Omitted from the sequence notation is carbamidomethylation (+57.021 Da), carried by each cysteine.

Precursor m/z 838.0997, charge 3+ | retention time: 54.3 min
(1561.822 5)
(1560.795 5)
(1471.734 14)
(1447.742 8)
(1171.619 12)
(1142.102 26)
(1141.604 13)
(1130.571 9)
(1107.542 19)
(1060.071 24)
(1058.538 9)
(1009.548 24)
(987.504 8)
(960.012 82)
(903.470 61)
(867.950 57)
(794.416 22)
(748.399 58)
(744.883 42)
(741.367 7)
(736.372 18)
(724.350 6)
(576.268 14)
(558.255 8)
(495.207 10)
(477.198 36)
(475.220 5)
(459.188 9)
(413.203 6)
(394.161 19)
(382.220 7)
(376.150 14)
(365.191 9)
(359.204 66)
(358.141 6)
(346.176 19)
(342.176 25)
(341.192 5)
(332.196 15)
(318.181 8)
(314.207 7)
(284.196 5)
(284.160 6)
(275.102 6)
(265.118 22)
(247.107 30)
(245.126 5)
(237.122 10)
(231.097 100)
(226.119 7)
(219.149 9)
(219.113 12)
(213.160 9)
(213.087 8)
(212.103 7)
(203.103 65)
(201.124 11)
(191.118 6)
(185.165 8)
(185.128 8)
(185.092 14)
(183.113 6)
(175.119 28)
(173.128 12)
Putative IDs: {"TEYTVLAFVPGARPFDLFEPSR": 0.99}
PTMs: none | Monoisotopic mass: 2511.2798 Da | Error: -1.0 ppm | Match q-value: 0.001 | Precursor neutral mass: 2511.277 Da | Stretches of unproven order: T1-E2, P10-R13, P14-D16, L17-E19, P20-S21
Fragment matches: 231.097 b2; 960.012 y17^2+; 359.204 y3; 203.103 a2; 903.470 y16^2+; 748.399 y6; 867.950 y15^2+; 744.883 y13^2+; 477.198 b4-H2O; 247.107 int YT-H2O; 175.119 y1; 1142.102 y20^2+ isotope; 342.176 y3-NH3; 1009.548 y18^2+; 1060.071 y19^2+; 265.118 int YT; 794.416 y14^2+; 1107.542 y9; 394.161 b3; 736.372 y13-NH3^2+; 332.196 int LAF; 376.150 b3-H2O; 185.092 int PS; 576.268 b5-H2O; 1471.734 y13-NH3; 1141.604 y20^2+; 173.128 int TV-CO; 219.113 int AF; 201.124 int TV; 237.122 int YT-CO; 495.207 b4; 213.160 int VL; 185.128 int LA; 318.181 int AFV; 185.165 int VL-CO; 213.087 b2-H2O; 226.119 int PGA; 314.207 int TVL; 382.220 int PGAR; 183.113 int TV-H2O; 191.118 int AF-CO; 341.192 y3-H2O; 245.126 y2-NH3; 284.196 int VLA

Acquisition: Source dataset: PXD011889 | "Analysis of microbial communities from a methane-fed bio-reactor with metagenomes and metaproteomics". Urea lysis with sonication, reduction/alkylation, two-step trypsin digestion, high-pH reverse-phase fractionation pooled into four fractions; nanoLC (EASY-nLC 1000) C18 gradient, NSI, Q Exactive Plus data-dependent MS/MS (top 20). Sample details: organism: bioreactor microbial community (Methylocystis, Pseudoxanthomonas, Meiothermus); treatment: methane with selenate as electron acceptor. Digestion: trypsin. Note that the data were acquired on Q Exactive Plus with HCD fragmentation.